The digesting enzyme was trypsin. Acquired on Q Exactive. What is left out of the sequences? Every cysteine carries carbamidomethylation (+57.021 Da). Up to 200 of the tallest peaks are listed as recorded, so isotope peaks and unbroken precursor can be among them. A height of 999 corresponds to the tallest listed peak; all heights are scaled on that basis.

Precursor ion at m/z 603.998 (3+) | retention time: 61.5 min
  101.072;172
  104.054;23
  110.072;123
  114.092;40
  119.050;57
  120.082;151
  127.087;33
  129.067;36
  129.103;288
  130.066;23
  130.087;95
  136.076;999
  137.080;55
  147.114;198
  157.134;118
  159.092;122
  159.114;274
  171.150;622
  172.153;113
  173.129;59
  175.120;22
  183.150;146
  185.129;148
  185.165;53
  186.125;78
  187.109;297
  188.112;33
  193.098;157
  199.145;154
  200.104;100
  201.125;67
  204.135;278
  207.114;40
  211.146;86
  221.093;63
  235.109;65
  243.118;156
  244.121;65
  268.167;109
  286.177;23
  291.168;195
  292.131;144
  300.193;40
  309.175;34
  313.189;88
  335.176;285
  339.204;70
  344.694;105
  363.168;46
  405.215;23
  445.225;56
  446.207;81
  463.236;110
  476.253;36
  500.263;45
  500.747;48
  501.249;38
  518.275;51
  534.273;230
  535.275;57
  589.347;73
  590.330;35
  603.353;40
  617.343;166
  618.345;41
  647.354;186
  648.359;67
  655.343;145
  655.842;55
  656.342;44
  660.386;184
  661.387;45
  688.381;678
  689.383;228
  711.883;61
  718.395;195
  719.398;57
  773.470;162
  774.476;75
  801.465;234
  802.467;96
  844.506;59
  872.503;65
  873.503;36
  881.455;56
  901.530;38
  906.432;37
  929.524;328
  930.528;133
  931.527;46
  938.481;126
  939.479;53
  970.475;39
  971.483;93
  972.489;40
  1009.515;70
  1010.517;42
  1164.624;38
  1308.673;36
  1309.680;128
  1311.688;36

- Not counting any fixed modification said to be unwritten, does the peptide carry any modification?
  No modification to report.

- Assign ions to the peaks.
  147.114 y1; 204.135 y2; 335.176 y3; 463.236 y4; 534.273 y5; 647.354 y6; 718.395 y7; 881.455 y8; 938.481 y9; 1009.515 y10; 518.275 b4; 617.343 b5; 309.175 b5 2+; 688.381 b6; 344.694 b6 2+; 801.465 b7; 872.503 b8; 929.524 b9; 129.103 y1-H2O; 130.087 y1-NH3; 186.125 y2-H2O; 187.109 y2-NH3; 445.225 y4-H2O; 446.207 y4-NH3; 500.263 b4-H2O; 589.347 a5; 660.386 a6; 773.470 a7; 844.506 a8; 901.530 a9; 129.067 int. AG; 157.134 int. AI-CO; 173.129 int. TV-CO; 185.129 int. AI; 193.098 int. GY-CO; 200.104 int. AQ; 201.125 int. TV; 207.114 int. YA-CO; 221.093 int. GY; 235.109 int. YA; 292.131 int. AGY; 313.189 int. LAQ; 363.168 int. AGYA; 405.215 int. IAGY; 101.072 immonium Q; 104.054 immonium M; 136.076 immonium Y; 137.080 immonium Y iso1; 188.112 y2-NH3 iso1; 535.275 y5 iso1; 618.345 b5 iso1; 648.359 y6 iso1; 661.387 a6 iso1; 689.383 b6 iso1; 719.398 y7 iso1; 774.476 a7 iso1; 802.467 b7 iso1; 873.503 b8 iso1; 930.528 b9 iso1; 931.527 b9 iso2; 939.479 y9 iso1; 1010.517 y10 iso1

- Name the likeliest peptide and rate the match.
  RPYTVAIAGYALAQMGK [firm]

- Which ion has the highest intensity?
  That peak, m/z 136.076, is immonium Y: the immonium ion of tyrosine.

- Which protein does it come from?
  Complement C3 (C3, F7BTW7), residues 1184 to 1200.

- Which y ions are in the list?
  y1, y2, y3, y4, y5, y6, y7, y8, y9 and y10.

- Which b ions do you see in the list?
  b4, b5, b6, b7, b8 and b9.